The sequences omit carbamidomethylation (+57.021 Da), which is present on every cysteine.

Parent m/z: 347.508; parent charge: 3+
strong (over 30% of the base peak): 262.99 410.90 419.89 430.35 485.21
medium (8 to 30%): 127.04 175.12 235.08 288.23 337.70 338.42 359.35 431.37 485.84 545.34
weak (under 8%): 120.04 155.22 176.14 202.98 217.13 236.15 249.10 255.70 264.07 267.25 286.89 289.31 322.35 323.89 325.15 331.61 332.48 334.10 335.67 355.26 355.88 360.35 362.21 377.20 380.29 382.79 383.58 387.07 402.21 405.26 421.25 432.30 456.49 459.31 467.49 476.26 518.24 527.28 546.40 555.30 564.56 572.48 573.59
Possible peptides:
1) AMEHLHFR: 0.99
Modifications: none
Formula: C46H69N15O11S
Theoretical neutral mass: 1039.5022 Da
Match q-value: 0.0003
Precursor neutral mass: 1039.502 Da
Order not shown by the fragments: none
Identified fragments: 120.04 imm. F, 175.12 y1, 235.08 b4²⁺, 286.89 y4²⁺, 322.35 y2, 355.26 y5²⁺, 410.90 y6-H2O²⁺, 419.89 y6²⁺, 459.31 y3, 485.21 y7²⁺, 572.48 y4, 573.59 y4 M+1

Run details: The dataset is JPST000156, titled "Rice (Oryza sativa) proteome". Origin (species): Oryza sativa. For digestion, trypsin was used. Spectrometer: LTQ Orbitrap. MS2 resolution: low (0.5 m/z tolerance).